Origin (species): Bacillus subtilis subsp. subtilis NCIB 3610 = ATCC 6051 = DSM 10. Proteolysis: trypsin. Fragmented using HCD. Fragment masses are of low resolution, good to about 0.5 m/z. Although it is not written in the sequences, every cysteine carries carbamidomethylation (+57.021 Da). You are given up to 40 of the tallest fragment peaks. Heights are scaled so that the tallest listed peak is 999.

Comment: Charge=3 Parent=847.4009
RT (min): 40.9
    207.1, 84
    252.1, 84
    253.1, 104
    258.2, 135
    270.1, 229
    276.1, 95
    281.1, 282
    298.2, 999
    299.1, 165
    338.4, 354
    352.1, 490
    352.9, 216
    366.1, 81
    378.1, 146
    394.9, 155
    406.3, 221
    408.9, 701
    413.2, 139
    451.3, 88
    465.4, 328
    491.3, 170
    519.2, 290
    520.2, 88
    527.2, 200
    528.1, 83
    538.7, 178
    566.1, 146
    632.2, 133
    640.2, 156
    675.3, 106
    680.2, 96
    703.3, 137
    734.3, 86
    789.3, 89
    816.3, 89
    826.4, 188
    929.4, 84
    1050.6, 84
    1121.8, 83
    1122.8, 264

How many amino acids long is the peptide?
21 residues.

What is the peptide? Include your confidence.
- HCPNGHLIFVDEASHWINHEK (0.99)

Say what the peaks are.
b2 (298.2), b7²⁺ (408.9), b6²⁺ (352.1), b8²⁺ (465.4), a2 (270.1), y4 (527.2), y6 (826.4), b9²⁺ (538.7), y5 (640.2), b3 (394.9), b5 (566.1), y3 (413.2), b6 (703.3), y2-H2O (258.2), y2 (276.1), b7 (816.3), b14²⁺ (789.3), b8 (929.4), y3²⁺ (207.1), y8 (1050.6), y4 isotope (528.1)

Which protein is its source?
AB hydrolase superfamily protein YfhM (yfhM, O31581), residues 251 to 271.

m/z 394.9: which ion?
m/z 394.9 is labelled b3, which refers to the first 3 residues (HCP), charge 1+.

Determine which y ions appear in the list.
y2, y3, y4, y5, y6 and y8.